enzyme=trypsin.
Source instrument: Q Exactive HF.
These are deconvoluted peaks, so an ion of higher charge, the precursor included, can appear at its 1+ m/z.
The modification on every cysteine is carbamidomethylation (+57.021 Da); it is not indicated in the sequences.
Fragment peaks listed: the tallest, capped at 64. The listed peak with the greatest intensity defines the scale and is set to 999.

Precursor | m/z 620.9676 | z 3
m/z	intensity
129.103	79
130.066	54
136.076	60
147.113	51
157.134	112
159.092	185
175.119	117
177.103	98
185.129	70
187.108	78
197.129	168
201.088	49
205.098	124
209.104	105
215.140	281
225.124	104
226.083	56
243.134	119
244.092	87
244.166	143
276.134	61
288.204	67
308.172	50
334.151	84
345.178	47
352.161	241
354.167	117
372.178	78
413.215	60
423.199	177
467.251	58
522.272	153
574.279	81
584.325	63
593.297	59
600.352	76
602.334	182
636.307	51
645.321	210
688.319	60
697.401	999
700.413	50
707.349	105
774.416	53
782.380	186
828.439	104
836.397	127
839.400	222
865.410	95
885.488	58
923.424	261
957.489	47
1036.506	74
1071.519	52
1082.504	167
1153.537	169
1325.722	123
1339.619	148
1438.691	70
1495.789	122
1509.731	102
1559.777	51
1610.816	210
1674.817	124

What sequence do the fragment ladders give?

Precursor m/z 620.9676 at 3+ works out to 1859.881 Da neutral mass.

Start at 19.018 (water plus a proton) and follow the y series from the C-terminus:
y1 147.113: +128.095 = K
y2 244.166: +97.053 = P
y ion 574.279: +330.113 = residues not identified by this step
y ion 645.321: +71.042 = A
y ion 782.380: +137.059 = H
y ion 839.400: +57.020 = G
y ion 1082.504: +243.104 = a gap that may be D + K, or D + Q, or E + N, or G + W (this step gives no order)
y ion 1153.537: +71.033 = A
y ion 1339.619: +186.082 = W
y ion 1438.691: +99.072 = V
y ion 1509.731: +71.040 = A
The last y ion falls 351.16 short of MH+, which corresponds to residues not identified by this step

b ladder, starting at 1.007 for a proton, read from the N-terminus:
b ion 352.161: +351.154 = residues not identified by this step
b ion 423.199: +71.038 = A
b ion 522.272: +99.073 = V
b ion 836.397: +314.125 = a gap that may be Q + W (this step gives no order)

Between the cleavages of b 836.397 and y 1082.504, by the precursor mass: 57.01 = G
Between the cleavages of b 836.397 and y 839.400, by the precursor mass: 186.10 = W

From these steps alone: (351.154 Da)AVWAGWGHA(330.113 Da)PK.

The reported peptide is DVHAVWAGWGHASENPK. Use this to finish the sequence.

The gap of 351.154 is DVH, calculated 351.154.
The gap of 330.113 is SEN, calculated 330.118.
Its calculated mass is 1859.870 Da, and the precursor gives 1859.881.

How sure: 0.99
Fragment ions: 147.113: y1; 244.166: y2; 574.279: y5; 645.321: y6; 782.380: y7; 839.400: y8; 1082.504: y10; 1153.537: y11; 1339.619: y12; 1438.691: y13; 1509.731: y14; 352.161: b3; 423.199: b4; 522.272: b5; 836.397: b8; 129.103: y1-H2O; 334.151: b3-H2O; 187.108: a2; 308.172: int(VHA); 159.092: W immonium